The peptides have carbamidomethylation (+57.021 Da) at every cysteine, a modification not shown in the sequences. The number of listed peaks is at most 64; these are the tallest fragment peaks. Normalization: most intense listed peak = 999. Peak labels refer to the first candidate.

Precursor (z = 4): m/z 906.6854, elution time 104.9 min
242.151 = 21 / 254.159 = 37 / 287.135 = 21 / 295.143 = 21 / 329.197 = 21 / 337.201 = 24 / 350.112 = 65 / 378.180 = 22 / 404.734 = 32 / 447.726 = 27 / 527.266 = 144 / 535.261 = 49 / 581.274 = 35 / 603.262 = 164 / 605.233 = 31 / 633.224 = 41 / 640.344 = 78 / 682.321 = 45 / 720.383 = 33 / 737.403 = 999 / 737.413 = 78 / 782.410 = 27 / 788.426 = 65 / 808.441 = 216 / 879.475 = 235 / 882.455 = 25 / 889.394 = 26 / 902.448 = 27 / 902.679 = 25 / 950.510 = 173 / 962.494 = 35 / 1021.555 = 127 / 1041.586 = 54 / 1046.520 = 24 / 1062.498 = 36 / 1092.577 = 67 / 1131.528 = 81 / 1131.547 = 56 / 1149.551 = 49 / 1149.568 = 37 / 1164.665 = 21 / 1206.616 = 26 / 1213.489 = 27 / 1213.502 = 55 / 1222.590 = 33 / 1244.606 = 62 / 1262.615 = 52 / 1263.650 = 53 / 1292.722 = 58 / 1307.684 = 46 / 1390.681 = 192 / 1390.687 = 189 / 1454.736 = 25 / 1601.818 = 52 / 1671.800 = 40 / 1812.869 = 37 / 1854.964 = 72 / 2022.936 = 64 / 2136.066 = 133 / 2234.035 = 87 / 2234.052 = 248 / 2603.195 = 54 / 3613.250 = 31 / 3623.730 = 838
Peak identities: 527.266 [y5], 640.344 [y6], 737.403 [y7], 808.441 [y8], 879.475 [y9], 950.510 [y10], 1021.555 [y11], 1092.577 [y12], 1206.616 [y13], 1307.684 [y14], 1454.736 [y15], 1601.818 [y16], 1854.964 [y19], 2234.035 [y22], 350.112 [b3], 603.262 [b5], 1062.498 [b10], 1149.551 [b11], 1262.615 [b12], 1390.687 [b13], 2022.936 [b19], 2603.195 [b24], 720.383 [y7-NH3], 962.494 [y20-H3PO4++], 2136.066 [y22-H3PO4], 1131.528 [b11-H2O], 1164.665 [b12-H3PO4], 1244.606 [b12-H2O], 1292.722 [b13-H3PO4], 1671.800 [b16-H3PO4], 3623.730 [precursor], 242.151 [int(LQ)], 254.159 [int(PR)], 287.135 [int(TNA)], 295.143 [int(FF)], 633.224 [int(PDS[Phospho]PGV)]
Rank 1: APT[Phospho]PRPPPPASLQPDS[Phospho]PGVFFTNAAAAAPLGSAHR [0.99]
Calculated mass: 3622.7123 Da
Error: +0.0 ppm
Cleavages seen: 19 of 34
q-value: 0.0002
Order taken from the database: A1-T3, P4-R5, P6-A10, P14-S16, P17-V19, G31-R35

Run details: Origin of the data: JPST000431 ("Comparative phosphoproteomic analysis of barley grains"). The study asks how abscisic acid signalling through protein phosphorylation changes during after-ripening, when barley seed dormancy is lost. Phosphoproteomes of embryos from barley grains were compared. Recorded for this sample: organism: Hordeum vulgare; material: seed embryo; extract: phosphopeptide enrichment (HAMMOC). The protease here was trypsin. Which instrument? TripleTOF 5600.